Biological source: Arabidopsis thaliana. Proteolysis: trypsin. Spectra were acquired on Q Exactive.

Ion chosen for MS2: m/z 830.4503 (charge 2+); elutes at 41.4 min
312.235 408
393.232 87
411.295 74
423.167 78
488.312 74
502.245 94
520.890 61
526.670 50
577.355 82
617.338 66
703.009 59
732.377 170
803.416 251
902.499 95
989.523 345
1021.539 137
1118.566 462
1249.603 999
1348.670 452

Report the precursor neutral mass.
Neutral mass = 2 × (m/z − 1.00728) = 1658.886 Da.

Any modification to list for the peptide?
Modifications to report: none.

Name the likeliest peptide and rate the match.
VVLVMESVADELVEK [99%]

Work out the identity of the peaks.
b(4) (411.295); y(4) (488.312); y(6) (732.377); y(7) (803.416); y(8) (902.499); y(9) (989.523); y(10) (1118.566); y(11) (1249.603); y(12) (1348.670)

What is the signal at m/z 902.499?
Assignment for m/z 902.499: y(8), i.e. the last 8 residues (VADELVEK), charge 1+.